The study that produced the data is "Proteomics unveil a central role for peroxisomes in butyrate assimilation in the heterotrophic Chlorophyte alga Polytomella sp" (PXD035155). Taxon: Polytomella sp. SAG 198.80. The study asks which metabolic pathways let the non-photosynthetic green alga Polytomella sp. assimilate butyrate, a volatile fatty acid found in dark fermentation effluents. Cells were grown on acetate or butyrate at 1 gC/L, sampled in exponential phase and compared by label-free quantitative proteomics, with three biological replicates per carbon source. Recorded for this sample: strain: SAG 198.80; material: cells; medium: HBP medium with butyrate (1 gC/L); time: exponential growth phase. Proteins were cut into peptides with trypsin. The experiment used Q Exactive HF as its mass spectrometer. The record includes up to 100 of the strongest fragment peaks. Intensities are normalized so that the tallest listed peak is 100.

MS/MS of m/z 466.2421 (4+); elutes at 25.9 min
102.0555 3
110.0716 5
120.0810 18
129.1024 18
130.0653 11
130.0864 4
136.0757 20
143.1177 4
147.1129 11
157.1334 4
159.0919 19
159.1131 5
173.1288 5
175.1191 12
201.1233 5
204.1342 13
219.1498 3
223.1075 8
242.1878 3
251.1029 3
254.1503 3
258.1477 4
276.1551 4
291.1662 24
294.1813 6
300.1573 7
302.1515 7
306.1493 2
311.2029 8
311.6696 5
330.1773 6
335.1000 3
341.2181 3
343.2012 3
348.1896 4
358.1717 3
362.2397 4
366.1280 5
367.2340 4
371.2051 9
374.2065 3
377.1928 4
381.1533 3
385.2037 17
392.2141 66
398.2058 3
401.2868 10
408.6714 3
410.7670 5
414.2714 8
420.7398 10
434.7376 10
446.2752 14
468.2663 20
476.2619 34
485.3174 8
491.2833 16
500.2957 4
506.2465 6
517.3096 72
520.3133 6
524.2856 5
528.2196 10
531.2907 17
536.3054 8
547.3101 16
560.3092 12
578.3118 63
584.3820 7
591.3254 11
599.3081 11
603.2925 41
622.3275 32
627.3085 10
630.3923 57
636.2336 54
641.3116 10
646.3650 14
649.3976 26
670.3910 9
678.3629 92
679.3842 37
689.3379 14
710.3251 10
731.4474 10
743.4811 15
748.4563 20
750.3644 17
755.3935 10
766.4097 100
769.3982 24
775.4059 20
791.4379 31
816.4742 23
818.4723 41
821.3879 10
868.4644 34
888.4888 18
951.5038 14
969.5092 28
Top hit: KLGAN(+0.98)HFVTWESVTSGK 90%
Molecular formula: C84H128N22O26
Calculated monoisotopic mass: 1860.9370 Da
Error: +1.2 ppm
Matched intensity: 32%
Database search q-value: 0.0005
Precursor neutral mass: 1860.939 Da
Order taken from the database: K1-L2, G3-N5, W10-E11
Fragment ions: 102.0555 -> Imm-E | 110.0716 -> Imm-H | 120.0810 -> Imm-F | 129.1024 -> y1-H2O | 130.0864 -> y1-NH3 | 147.1129 -> y1 | 159.0919 -> Imm-W | 204.1342 -> y2 | 242.1878 -> b2 | 291.1662 -> y3 | 311.6696 -> b6++ | 348.1896 -> int. FVT | 374.2065 -> y4-H2O | 381.1533 -> int. GAN(+0.98)H | 385.2037 -> b7++ | 392.2141 -> y4 | 434.7376 -> b8++ | 476.2619 -> b9-H2O++ | 491.2833 -> y5 | 560.3092 -> y6-H2O | 578.3118 -> y6 | 622.3275 -> b6 | 689.3379 -> y12++ | 769.3982 -> b7 | 821.3879 -> b15-NH3++ | 868.4644 -> b8 | 951.5038 -> b9-H2O | 969.5092 -> b9